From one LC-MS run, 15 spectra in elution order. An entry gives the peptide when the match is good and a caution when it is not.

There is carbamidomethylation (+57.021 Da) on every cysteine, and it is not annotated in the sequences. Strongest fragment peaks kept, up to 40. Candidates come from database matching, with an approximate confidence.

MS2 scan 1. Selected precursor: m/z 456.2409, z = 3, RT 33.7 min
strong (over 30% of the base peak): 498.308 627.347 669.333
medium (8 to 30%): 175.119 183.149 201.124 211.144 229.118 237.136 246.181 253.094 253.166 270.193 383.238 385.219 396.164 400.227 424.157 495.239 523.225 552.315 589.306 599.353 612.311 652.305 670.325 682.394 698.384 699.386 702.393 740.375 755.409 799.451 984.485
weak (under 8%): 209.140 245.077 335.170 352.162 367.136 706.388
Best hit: DQTNPLAELTHK
Certainty: 0.45
Assignments:
* 385.219 = y3
* 498.308 = y4
* 627.347 = y5
* 698.384 = y6

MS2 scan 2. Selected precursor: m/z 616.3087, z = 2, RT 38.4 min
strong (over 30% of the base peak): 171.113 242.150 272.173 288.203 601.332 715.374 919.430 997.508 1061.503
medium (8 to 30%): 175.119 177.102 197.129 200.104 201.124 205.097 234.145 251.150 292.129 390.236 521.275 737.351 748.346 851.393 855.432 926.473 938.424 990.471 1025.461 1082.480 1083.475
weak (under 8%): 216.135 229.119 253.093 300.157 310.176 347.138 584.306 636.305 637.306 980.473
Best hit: no peptide assigned

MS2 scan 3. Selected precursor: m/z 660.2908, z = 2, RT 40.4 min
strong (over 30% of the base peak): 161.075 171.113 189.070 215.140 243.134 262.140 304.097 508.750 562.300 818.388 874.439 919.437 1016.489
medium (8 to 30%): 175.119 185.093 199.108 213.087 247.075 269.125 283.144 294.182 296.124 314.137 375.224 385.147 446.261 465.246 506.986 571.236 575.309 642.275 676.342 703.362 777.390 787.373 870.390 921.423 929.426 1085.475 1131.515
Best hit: no reliable match

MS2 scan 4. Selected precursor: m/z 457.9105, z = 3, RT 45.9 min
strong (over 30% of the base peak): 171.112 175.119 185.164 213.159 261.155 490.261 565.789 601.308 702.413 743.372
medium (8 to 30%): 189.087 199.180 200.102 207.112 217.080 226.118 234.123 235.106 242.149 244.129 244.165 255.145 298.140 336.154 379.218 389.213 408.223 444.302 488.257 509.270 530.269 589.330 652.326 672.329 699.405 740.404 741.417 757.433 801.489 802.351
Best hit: AVAAGMNPTDVR[Methyl]R
Certainty: 0.65
Also possible: AVAAGMNPTD[Methyl]VRR [0.25]
Assignments, assuming the first:
* 171.112 = b2
* 175.119 = y1
* 200.102 = internal AAG
* 242.149 = b3
* 379.218 = y6++
* 444.302 = y3
* 530.269 = y9++
* 565.789 = y10++
* 601.308 = y11++
* 740.404 = y6-NH3
* 757.433 = y6

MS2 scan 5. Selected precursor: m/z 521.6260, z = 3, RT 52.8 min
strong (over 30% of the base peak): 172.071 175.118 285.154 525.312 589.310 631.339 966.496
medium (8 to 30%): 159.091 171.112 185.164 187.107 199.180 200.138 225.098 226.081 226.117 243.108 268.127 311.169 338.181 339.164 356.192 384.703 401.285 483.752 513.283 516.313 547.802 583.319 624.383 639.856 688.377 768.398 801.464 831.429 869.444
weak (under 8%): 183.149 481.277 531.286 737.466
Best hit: none found

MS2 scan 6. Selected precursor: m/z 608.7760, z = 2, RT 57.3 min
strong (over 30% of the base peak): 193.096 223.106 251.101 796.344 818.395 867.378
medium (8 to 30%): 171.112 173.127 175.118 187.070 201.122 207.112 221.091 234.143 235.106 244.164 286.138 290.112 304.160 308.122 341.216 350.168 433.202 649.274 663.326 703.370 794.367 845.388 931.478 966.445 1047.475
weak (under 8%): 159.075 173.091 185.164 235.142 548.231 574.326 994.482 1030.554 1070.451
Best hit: SYVAFTDEER
Certainty: 0.99
Explained intensity: 51%
Assignments:
* 171.112 = internal VA
* 175.118 = y1
* 223.106 = a2
* 251.101 = b2
* 304.160 = y2
* 350.168 = b3
* 433.202 = y3
* 548.231 = y4
* 649.274 = y5
* 796.344 = y6
* 867.378 = y7
* 966.445 = y8

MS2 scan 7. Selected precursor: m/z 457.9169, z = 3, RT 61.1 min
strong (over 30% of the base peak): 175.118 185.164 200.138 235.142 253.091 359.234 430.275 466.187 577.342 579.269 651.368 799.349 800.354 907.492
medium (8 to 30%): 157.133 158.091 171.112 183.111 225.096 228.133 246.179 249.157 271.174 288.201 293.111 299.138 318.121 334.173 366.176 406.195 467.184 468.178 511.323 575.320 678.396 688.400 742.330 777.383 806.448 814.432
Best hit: not identified

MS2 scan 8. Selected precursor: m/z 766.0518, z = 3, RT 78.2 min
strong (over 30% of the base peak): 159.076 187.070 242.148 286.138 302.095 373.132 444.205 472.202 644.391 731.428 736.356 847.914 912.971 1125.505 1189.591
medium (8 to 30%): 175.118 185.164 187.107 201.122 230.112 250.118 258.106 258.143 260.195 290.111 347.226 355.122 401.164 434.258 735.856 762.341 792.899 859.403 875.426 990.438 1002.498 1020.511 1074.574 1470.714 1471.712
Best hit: no peptide assigned

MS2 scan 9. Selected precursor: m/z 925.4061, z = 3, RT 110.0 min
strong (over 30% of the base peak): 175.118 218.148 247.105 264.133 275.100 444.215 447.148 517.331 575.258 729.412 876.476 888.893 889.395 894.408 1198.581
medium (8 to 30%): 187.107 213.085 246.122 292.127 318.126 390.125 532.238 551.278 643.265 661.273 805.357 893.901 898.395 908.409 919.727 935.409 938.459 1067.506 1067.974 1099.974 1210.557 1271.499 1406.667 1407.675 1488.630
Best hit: TTDVTGTIAQ[Deamidated]FTADDGSAAEM[Oxidation]VMPGDR
Certainty: 0.30
Also possible: TTDVTGTIAQFTADDGSAAEM[Oxidation]VMPGDR picked at isotope +1 [0.25]
Assignments, assuming the first:
* 175.118 = y1
* 318.126 = b3
* 444.215 = y4
* 575.258 = b6
* 919.727 = parent-NH3+++

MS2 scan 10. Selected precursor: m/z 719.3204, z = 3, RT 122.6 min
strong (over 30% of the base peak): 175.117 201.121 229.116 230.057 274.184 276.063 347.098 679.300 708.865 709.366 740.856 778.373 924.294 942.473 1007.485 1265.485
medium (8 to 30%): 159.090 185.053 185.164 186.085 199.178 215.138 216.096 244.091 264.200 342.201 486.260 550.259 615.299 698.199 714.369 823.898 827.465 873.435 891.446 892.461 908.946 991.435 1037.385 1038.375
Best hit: CDAVDDPELIDLVEM[Oxidation]EVR with a sodium ion in place of a proton (+21.982 Da); the site is not settled
Certainty: 0.90
Assignments:
* 175.117 = y1
* 201.121 = internal ID-CO
* 229.116 = internal ID
* 274.184 = y2
* 276.063 = b2
* 342.201 = internal LID
* 347.098 = b3
* 486.260 = y4-CH4SO
* 550.259 = y4
* 615.299 = y5-CH4SO
* 679.300 = y5
* 708.865 = y12-CH4SO++
* 709.366 = y12-CH4SO++ isotope
* 714.369 = y6-CH4SO
* 740.856 = y12++
* 778.373 = y6
* 873.435 = y7-H2O
* 891.446 = y7
* 924.294 = b8
* 942.473 = y8-CH4SO
* 1037.385 = b9
* 1265.485 = b11

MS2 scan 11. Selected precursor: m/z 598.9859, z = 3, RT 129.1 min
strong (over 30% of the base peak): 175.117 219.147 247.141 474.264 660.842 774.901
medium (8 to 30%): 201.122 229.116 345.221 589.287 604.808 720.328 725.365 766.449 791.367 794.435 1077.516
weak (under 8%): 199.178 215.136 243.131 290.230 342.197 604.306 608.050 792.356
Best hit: unassigned

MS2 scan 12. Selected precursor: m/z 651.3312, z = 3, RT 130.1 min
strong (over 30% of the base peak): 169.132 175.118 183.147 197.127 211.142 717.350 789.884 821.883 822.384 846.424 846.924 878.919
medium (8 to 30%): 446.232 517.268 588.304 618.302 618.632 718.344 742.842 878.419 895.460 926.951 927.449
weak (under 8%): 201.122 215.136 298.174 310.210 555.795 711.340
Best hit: VPISASDVAM[Oxidation]LLEAAGVDR with a sodium ion in place of a proton (+21.982 Da); the site is not settled
Certainty: 0.90
Assignments:
* 169.132 = a2
* 175.118 = y1
* 183.147 = internal PI-CO
* 197.127 = b2
* 201.122 = internal IS
* 211.142 = internal PI
* 298.174 = internal PIS
* 310.210 = b3
* 446.232 = y4
* 517.268 = y5
* 588.304 = y6
* 618.302 = y18+++
* 618.632 = y18+++ isotope
* 717.350 = y7
* 742.842 = y14++
* 789.884 = y16-CH4SO++
* 821.883 = y16++
* 822.384 = y16++ isotope
* 846.424 = y17-CH4SO++
* 846.924 = y17-CH4SO++ isotope
* 878.419 = y17++
* 878.919 = y17++ isotope
* 926.951 = y18++
* 927.449 = y18++ isotope

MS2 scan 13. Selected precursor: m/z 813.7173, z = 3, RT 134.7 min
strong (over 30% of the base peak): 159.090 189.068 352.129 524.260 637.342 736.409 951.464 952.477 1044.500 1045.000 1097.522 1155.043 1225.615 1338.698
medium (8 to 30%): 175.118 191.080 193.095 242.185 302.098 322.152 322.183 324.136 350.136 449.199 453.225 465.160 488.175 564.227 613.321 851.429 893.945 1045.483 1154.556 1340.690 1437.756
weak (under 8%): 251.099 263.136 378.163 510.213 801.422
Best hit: not identified

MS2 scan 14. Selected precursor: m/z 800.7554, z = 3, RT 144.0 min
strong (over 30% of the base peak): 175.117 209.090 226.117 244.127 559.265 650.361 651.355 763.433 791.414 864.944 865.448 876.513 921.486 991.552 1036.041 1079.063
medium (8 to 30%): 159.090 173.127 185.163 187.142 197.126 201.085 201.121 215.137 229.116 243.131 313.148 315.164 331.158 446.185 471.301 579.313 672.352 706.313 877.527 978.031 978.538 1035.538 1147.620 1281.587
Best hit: DKSDLIFGVQQGVDLIAASFVR + a sodium ion in place of a proton (+21.982 Da) (site open)
Certainty: 0.90
Assignments:
* 175.117 = y1
* 201.121 = internal DL-CO
* 226.117 = b2-H2O
* 229.116 = internal DL
* 244.127 = b2
* 313.148 = b3-H2O
* 331.158 = b3
* 446.185 = b4
* 559.265 = b5
* 579.313 = y5
* 650.361 = y6
* 672.352 = b6
* 763.433 = y7
* 791.414 = y15++
* 864.944 = y16++
* 865.448 = y16++ isotope
* 876.513 = y8
* 921.486 = y17++
* 978.031 = y18++
* 978.538 = y18++ isotope
* 1035.538 = y19++
* 1036.041 = y19++ isotope
* 1079.063 = y20++

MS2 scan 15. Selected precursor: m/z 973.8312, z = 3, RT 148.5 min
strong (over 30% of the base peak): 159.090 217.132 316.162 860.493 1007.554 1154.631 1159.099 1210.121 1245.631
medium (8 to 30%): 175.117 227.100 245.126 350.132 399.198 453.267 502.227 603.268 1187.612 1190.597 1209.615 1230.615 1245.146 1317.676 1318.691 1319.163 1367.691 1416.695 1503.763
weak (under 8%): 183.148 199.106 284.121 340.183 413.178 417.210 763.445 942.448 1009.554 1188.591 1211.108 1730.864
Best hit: ADPFATPLEILPEWYFFPTFNLLR with a sodium ion in place of a proton (+21.982 Da) (unlocalised)
Certainty: 0.90
Assignments:
* 159.090 = imm. W
* 175.117 = y1
* 199.106 = internal TP
* 217.132 = internal PF-CO
* 245.126 = internal PF
* 284.121 = b3
* 316.162 = internal PFA
* 340.183 = internal PLE
* 413.178 = b4-H2O
* 417.210 = internal PFAT
* 453.267 = internal PLEI
* 502.227 = b5
* 603.268 = b6
* 763.445 = y6
* 860.493 = y7
* 942.448 = b9
* 1007.554 = y8
* 1154.631 = y9
* 1159.099 = y18++
* 1209.615 = y19++
* 1210.121 = y19++ isotope
* 1245.146 = y20++
* 1317.676 = y10
* 1318.691 = y21++
* 1416.695 = b13
* 1503.763 = y11

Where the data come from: The proteins had been digested by trypsin. Tandem mass spectra were obtained on Q Exactive.